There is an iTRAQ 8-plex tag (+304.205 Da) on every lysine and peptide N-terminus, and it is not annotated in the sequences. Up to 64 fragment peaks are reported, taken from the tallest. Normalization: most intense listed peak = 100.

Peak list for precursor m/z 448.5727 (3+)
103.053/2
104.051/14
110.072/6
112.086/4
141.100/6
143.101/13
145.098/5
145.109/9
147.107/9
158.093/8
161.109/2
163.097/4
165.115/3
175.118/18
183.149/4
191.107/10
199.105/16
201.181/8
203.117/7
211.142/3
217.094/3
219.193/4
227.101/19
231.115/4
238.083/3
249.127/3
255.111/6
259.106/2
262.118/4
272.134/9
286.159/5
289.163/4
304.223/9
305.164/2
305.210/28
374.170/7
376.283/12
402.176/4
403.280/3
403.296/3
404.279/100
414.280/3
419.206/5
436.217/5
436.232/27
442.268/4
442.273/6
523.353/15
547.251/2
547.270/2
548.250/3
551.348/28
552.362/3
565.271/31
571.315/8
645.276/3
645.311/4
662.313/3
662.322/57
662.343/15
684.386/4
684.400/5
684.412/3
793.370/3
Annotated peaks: 175.118 -> y1, 289.163 -> y2, 436.232 -> y3, 565.271 -> y4, 662.322 -> y5, 793.370 -> y6, 404.279 -> b1, 551.348 -> b2, 158.093 -> y1-NH3, 272.134 -> y2-NH3, 419.206 -> y3-NH3, 547.270 -> y4-H2O, 548.250 -> y4-NH3, 376.283 -> a1, 523.353 -> a2, 199.105 -> PE-CO internal, 227.101 -> PE internal, 262.118 -> FN internal, 374.170 -> PEF internal, 104.051 -> imm(M), 112.086 -> imm(R-NH3), 305.210 -> whole tag
Call: VFMPEFNR (prob. 99%)
Modified residues: only the fixed ones | Share of listed intensity explained: 66% | Bond coverage: 7 of 7 | Source protein: Pyruvate synthase subunit PorD (porD, A0A097QRR9) | Taxon: Thermococcus eurythermalis | Order not shown by the fragments: none

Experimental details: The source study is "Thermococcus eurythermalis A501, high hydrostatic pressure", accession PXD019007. Sample from Thermococcus eurythermalis. The enzyme used for digestion was trypsin. Mass spectrometer used: TripleTOF 5600.